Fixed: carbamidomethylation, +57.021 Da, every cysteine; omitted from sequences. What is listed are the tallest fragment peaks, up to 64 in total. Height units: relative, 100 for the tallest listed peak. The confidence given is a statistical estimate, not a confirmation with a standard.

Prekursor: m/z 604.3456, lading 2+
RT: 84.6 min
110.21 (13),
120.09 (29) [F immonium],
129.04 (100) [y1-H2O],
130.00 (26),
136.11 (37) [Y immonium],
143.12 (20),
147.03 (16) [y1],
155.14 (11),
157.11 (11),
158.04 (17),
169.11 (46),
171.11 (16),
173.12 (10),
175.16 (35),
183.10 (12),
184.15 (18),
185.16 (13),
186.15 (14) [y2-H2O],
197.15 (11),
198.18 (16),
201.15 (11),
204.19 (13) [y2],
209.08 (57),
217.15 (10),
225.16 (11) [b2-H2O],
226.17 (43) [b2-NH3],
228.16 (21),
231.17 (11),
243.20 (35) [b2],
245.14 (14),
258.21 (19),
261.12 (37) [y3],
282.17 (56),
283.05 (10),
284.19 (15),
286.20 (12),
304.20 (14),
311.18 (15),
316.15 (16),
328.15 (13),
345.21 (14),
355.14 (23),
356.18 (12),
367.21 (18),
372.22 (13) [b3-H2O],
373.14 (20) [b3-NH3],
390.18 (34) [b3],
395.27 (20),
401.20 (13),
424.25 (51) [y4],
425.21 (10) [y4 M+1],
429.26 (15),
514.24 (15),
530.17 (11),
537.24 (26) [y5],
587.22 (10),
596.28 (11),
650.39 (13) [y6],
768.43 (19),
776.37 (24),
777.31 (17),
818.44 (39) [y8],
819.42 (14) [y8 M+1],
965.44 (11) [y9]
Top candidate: NKFPAIIYGGK 99%
Mods: none
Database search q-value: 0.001
Protein: Large ribosomal subunit protein bL25 (rplY, Q8XE69)
Location: 24-34
Precursor neutral mass: 1206.677 Da
Termini: one end was not made by the enzyme

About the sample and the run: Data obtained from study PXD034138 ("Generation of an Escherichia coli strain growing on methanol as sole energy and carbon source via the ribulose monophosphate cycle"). The sample derives from Escherichia coli. Experimental condition: material: cells. The proteins were cleaved with trypsin. Mass spectrometer: Orbitrap Fusion Lumos. Expect fragment mass errors of up to 0.5 m/z.